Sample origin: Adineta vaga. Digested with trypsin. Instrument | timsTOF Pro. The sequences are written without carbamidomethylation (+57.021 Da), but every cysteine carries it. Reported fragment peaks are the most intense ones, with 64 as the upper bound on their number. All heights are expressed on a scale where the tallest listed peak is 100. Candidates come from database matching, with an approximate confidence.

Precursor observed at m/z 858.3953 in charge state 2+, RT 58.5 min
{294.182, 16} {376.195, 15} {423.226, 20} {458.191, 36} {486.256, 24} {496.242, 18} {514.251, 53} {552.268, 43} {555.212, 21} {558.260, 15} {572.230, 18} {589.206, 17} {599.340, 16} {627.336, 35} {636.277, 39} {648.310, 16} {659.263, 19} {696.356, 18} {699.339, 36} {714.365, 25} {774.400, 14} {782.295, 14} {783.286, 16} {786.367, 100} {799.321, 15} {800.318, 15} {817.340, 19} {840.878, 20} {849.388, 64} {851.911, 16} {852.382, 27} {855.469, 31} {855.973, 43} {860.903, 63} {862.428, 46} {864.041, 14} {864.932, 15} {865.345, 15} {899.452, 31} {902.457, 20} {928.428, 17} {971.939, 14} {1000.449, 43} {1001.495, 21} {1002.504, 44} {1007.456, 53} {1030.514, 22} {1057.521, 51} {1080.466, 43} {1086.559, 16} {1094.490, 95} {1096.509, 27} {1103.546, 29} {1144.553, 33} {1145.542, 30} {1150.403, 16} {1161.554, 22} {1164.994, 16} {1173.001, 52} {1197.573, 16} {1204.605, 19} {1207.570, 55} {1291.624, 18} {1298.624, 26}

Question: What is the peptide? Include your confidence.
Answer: LDSDNNGTISFEEFK
Confidence in the match: 0.99

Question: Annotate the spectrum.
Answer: y6 (786.367), parent-H2O^2 (849.388), y9 (1057.521), y4 (552.268), y5 (699.339), y7 (899.452), y3 (423.226), b8 (817.340), b6 (659.263), y2 (294.182), b8-NH3 (800.318), b8-H2O (799.321)

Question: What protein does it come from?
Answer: EF-hand domain-containing protein (EDS130_LOCUS10187, A0A814A491, Adineta ricciae), residues 58 to 72.

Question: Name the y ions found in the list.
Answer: y2, y3, y4, y5, y6, y7 and y9.